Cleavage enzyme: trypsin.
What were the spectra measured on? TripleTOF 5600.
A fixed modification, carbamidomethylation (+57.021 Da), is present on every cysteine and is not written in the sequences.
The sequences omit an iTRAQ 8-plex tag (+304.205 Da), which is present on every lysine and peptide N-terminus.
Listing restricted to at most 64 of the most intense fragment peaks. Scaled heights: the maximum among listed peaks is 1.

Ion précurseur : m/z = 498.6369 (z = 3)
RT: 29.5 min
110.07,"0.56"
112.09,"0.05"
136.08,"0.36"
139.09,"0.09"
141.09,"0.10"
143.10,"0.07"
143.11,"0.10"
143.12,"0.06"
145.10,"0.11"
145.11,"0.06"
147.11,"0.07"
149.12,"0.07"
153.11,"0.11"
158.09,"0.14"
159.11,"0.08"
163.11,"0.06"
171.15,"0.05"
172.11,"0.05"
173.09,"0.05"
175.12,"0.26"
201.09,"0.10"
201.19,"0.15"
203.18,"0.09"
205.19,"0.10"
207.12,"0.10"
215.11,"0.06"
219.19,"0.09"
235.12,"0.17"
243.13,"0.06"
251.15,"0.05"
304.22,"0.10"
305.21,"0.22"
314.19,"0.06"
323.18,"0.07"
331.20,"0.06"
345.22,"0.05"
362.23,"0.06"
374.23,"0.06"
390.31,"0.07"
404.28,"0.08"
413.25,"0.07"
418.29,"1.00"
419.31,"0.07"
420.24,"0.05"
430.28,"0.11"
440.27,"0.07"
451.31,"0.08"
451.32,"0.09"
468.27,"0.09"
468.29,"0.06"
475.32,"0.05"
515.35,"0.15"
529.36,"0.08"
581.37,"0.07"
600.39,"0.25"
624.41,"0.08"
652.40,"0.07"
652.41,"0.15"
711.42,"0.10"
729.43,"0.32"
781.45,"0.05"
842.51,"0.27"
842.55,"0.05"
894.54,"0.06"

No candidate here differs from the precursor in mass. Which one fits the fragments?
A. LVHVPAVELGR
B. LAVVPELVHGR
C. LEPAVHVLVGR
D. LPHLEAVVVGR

D, that is, LPHLEAVVVGR.

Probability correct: 99%
Fragment annotation: 110.07 immonium H; 112.09 immonium R-NH3; 175.12 y(1); 207.12 internal PH-CO; 215.11 y(2)-NH3; 235.12 internal PH; 251.15 internal HL; 305.21 intact tag; 314.19 y(3)-NH3; 331.20 y(3); 390.31 a(1); 413.25 y(4)-NH3; 418.29 b(1); 430.28 y(4); 515.35 b(2); 529.36 y(5); 600.39 y(6); 624.41 a(3); 652.41 b(3); 711.42 y(7)-H2O; 729.43 y(7); 842.51 y(8); 894.54 b(5)